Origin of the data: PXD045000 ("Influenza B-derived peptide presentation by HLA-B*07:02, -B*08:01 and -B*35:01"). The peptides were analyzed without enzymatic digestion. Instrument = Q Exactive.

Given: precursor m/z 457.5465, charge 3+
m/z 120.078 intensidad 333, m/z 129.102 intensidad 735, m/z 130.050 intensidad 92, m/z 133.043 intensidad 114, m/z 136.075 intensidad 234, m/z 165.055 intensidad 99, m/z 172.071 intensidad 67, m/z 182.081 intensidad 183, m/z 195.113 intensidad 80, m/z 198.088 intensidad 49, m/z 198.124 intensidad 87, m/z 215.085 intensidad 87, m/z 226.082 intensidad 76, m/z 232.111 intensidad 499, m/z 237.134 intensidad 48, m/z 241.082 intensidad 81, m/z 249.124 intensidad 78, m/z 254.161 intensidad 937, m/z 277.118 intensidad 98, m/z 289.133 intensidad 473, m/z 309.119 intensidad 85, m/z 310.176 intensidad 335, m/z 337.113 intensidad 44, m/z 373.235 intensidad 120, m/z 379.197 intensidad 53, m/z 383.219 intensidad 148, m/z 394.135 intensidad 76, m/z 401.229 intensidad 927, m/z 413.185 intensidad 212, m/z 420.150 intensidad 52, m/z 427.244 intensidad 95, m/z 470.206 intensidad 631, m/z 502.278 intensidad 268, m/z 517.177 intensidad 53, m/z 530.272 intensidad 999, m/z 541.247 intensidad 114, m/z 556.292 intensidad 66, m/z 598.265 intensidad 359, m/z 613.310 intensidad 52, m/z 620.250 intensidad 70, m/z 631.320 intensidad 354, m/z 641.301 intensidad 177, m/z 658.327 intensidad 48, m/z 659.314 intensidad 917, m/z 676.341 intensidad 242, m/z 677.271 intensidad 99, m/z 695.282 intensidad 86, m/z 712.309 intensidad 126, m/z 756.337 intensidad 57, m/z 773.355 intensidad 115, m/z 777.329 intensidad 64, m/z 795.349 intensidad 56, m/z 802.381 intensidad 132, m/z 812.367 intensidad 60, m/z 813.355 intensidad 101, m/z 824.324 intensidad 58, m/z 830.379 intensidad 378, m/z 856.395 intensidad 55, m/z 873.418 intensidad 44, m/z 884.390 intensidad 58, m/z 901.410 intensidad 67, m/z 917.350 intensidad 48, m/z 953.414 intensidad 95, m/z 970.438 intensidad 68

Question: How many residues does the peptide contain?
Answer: 12 residues in total.

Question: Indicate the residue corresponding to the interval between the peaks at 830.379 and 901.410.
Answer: It works out to 71.031, which fits alanine (A) (residue mass 71.037).

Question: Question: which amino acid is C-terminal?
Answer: Glycine (G).

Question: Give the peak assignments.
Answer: [(470.206, "y4"), (541.247, "y5"), (598.265, "y6"), (712.309, "y7"), (254.161, "b2"), (401.229, "b3"), (530.272, "b4"), (659.314, "b5"), (773.355, "b6"), (830.379, "b7"), (901.410, "b8"), (695.282, "y7-NH3"), (824.324, "y8-NH3"), (237.134, "b2-NH3"), (383.219, "b3-H2O"), (641.301, "b5-H2O"), (756.337, "b6-NH3"), (812.367, "b7-H2O"), (813.355, "b7-NH3"), (884.390, "b8-NH3"), (373.235, "a3"), (502.278, "a4"), (631.320, "a5"), (802.381, "a7"), (873.418, "a8"), (172.071, "internal NG"), (232.111, "internal CK"), (249.124, "internal FE-CO"), (277.118, "internal FE"), (136.075, "imm. Y")]

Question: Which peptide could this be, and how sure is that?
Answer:
* RPFEENGACKYG | near certain, 99%

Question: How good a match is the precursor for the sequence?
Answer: The mass error is +6.7 ppm, as the calculated m/z is 457.5434.

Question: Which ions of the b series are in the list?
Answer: b2, b3, b4, b5, b6, b7 and b8.

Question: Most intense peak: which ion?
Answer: At m/z 530.272 the ion is b4, which denotes the first 4 residues (RPFE), charge 1+.